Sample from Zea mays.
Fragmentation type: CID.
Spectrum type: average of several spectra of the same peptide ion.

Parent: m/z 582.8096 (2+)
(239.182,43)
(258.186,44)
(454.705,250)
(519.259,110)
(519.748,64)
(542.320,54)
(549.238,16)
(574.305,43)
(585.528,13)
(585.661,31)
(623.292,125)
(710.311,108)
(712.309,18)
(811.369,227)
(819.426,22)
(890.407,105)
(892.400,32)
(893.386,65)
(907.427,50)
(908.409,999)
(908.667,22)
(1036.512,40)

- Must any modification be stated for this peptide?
  None.

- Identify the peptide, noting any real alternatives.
  KKPTSGGYGGGR (prob. 99%)

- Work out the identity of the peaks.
  y7 623.292, y8 710.311, y9 811.369, y10 908.409, y10^2+ 454.705, y11 1036.512, b5 542.320, b8 819.426, y6-NH3 549.238, y10-H2O 890.407, b2-H2O 239.182, prec-NH3^2+ 574.305

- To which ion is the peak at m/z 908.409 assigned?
  The signal at m/z 908.409 is annotated y10: the last 10 residues (PTSGGYGGGR), charge 1+.

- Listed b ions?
  b5 and b8.

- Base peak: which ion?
  It is y10 at m/z 908.409: the last 10 residues (PTSGGYGGGR), charge 1+.